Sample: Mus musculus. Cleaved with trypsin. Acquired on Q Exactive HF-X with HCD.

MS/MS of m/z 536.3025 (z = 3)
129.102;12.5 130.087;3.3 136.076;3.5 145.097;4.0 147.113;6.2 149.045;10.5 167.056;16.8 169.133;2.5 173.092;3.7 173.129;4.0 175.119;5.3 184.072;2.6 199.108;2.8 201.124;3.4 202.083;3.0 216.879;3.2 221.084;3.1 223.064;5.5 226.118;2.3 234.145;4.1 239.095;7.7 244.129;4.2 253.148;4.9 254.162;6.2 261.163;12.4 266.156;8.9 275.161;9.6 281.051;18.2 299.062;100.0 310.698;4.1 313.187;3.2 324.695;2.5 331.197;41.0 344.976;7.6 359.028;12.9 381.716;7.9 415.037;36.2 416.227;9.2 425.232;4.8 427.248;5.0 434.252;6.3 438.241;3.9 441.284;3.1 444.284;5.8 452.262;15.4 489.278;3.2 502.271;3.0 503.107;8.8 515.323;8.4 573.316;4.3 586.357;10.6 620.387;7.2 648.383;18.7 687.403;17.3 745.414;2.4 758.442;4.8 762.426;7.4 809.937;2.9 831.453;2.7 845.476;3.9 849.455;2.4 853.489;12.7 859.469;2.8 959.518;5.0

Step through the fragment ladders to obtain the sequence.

Precursor record: m/z 536.3025 | charge 3+ | neutral mass 1605.886 Da.

y series, read from the C-terminus, starting from water plus a proton (19.018):
y1 147.113: +128.095 = K
y2 234.145: +87.032 = S
y3 331.197: +97.052 = P
y4 444.284: +113.087 = L/I
y5 515.323: +71.039 = A
y6 586.357: +71.034 = A
y7 687.403: +101.046 = T
y8 758.442: +71.039 = A
y9 845.476: +87.034 = S
y10 959.518: +114.042 = N
MH+ - last y ion: 647.37 = a gap of unknown composition

Starting from a proton (1.007), the b series reads from the N-terminus:
b2 254.162: +253.155 = a gap that could be P + R
b4 452.262: +198.100 = a gap that could be P + T
b6 648.383: +196.121 = a gap that could be P + V
b7 762.426: +114.043 = N
b8 849.455: +87.029 = S

That gives {253.155}{198.100}{196.121}NSATAALPSK; these steps do not settle the rest. Read L as L or I.

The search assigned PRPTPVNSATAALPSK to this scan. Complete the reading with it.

253.155: PR, 253.154 by calculation
198.100: PT, 198.100 by calculation
196.121: PV, 196.121 by calculation
Total: 1605.884 Da calculated, 1605.886 Da from the precursor.

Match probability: 99%
Annotation: y1-18 = 129.102, y1-17 = 130.087, internal-AT-28 = 145.097, y1 = 147.113, internal-AT = 173.092, internal-NS-18 = 184.072, internal-PT = 199.108, internal-NS = 202.083, internal-ATA-18 = 226.118, y2 = 234.145, internal-ATA = 244.129, b2 = 254.162, b5-18^2 = 266.156, b5^2 = 275.161, y3-18 = 313.187, b6^2 = 324.695, y3 = 331.197, b7^2 = 381.716, b8-18^2 = 416.227, b8^2 = 425.232, b4-18 = 434.252, y4 = 444.284, b4 = 452.262, b10-18^2 = 502.271, y5 = 515.323, y6 = 586.357, a6 = 620.387, b6 = 648.383, y7 = 687.403, y8 = 758.442, b7 = 762.426, b8-18 = 831.453, y9 = 845.476, b8 = 849.455, y10 = 959.518